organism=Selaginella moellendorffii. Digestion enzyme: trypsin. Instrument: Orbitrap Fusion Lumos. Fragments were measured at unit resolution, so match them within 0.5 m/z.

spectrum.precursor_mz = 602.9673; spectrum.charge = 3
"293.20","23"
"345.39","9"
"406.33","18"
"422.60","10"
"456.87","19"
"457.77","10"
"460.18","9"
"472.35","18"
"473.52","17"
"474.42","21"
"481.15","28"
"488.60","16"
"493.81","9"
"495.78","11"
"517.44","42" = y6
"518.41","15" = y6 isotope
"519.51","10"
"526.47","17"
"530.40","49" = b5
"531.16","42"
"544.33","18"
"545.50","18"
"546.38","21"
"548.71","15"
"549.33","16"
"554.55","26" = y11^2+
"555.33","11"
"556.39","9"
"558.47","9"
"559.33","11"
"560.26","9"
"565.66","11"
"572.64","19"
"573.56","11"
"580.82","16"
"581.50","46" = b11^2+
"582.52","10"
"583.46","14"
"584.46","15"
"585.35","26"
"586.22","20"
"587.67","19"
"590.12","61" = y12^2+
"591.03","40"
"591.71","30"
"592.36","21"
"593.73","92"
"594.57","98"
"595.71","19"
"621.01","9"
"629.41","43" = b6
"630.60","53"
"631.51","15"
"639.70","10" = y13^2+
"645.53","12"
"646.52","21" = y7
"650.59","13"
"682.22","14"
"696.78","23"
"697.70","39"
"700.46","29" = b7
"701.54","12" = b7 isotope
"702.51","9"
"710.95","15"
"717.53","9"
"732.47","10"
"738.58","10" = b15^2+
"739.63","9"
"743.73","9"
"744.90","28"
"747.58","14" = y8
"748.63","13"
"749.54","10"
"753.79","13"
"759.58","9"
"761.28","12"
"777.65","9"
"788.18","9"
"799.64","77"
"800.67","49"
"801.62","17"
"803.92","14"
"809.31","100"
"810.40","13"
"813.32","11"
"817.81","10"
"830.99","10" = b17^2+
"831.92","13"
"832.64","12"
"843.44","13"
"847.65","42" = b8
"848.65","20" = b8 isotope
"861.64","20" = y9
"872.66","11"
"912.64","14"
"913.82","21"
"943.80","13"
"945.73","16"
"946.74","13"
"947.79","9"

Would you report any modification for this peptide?
No, none to report.

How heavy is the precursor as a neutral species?
1805.880 Da, i.e. (m/z − 1.00728) × 3.

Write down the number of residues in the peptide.
A total of 18 residues.

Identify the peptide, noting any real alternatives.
{"TAEDLVAFVNTEGGANAK": "99%"}

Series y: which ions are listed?
y6, y7, y8, y9, y11, y12 and y13.

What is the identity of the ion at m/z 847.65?
m/z 847.65 is due to b8, that is, the first 8 residues (TAEDLVAF), charge 1+.

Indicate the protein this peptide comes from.
protein disulfide-isomerase (SELMODRAFT_269397, D8SYH0), residues 126 to 143 (not unique: other genes encoding it, 1).

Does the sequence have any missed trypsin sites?
Missed sites: 0.